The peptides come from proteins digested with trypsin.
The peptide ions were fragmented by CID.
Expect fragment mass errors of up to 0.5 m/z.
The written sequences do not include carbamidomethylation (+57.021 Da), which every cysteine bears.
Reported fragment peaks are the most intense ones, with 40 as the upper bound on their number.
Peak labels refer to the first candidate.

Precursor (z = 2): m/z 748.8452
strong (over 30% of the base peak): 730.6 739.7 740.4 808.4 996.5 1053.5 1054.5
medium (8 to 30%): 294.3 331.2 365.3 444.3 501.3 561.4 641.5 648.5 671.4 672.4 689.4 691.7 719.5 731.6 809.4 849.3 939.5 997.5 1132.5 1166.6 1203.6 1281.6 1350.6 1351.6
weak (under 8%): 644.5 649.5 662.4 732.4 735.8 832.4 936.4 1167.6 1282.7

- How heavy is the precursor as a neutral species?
  It is 1495.676 Da, since (m/z − 1.00728) × 2 gives that value.

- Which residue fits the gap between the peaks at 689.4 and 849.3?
  The gap equals 159.9 and corresponds to cysteine (C) with carbamidomethylation, which has a residue mass of 160.0.

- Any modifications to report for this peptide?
  No reportable modification.

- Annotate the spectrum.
  y2 +FK at 294.3 | y3 +A at 365.3 | y5 +PV at 561.4 | y6 +S at 648.5 | y7 +C at 808.4 | y8 +M at 939.5 | y9 +G at 996.5 | y10 +G at 1053.5 | y11 +L at 1166.6 | y12 +D at 1281.6 | y12(2+) at 641.5 | b3 +NTD at 331.2 | b4 +L at 444.3 | b5 +G at 501.3 | b7 +GM at 689.4 | b8 +C at 849.3 | b9 +S at 936.4 | b11 +PV at 1132.5 | b12 +A at 1203.6 | b13 +F at 1350.6 | b7-H2O at 671.4 | b7-NH3 at 672.4 | b8-NH3 at 832.4 | parent-H2O(2+) at 739.7 | y6 M+1 at 649.5 | y7 M+1 at 809.4 | y9 M+1 at 997.5 | y10 M+1 at 1054.5 | y11 M+1 at 1167.6 | y12 M+1 at 1282.7 | b13 M+1 at 1351.6

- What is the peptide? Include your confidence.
  NTDLGGMCSPVAFK (confident, 99%)

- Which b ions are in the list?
  b3, b4, b5, b7, b8, b9, b11, b12 and b13.

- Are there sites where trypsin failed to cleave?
  Missed cleavages: none.